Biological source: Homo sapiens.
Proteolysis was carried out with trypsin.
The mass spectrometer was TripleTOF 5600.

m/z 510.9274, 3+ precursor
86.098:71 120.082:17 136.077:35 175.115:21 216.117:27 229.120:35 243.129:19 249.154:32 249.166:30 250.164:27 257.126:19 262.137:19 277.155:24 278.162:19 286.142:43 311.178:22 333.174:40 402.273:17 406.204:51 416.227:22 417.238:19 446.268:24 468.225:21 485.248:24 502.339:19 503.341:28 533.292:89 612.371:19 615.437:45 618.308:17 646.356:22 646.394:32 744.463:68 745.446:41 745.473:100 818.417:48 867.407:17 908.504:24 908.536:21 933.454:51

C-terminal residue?
K = lysine.

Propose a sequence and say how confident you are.
LDGAQLDGDLSLADK
Probability correct: 99%

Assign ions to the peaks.
immonium L/I at 86.098, b2 at 229.120, int GAQ at 257.126, y2 at 262.137, b3 at 286.142, y3 at 333.174, y4 at 446.268, y5 at 533.292, y8 at 818.417, y9 at 933.454

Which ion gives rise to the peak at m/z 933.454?
m/z 933.454 is assigned as y9, that is, the last 9 residues (DGDLSLADK), charge 1+.

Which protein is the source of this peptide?
Protein AHNAK2 (AHNAK2, Q8IVF2), residues 1305 to 1319.

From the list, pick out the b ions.
b2 and b3.